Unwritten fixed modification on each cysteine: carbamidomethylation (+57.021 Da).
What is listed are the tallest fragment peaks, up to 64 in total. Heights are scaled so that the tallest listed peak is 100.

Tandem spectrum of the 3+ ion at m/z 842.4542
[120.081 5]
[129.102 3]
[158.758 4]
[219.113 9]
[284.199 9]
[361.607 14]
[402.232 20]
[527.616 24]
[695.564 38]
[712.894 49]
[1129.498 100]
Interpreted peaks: 402.23: y4+; 712.89: y14++; 219.11: b2+ +FA; 129.10: y1-H2O+; 284.20: int(LAV); 120.08: imm F
Ranking:
1) FAELEELAVVPILQAGKAEDPSAK [60%]

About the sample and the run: Organism: Chlamydomonas reinhardtii. The proteins had been digested by trypsin. Instrument for these spectra: Q Exactive HF.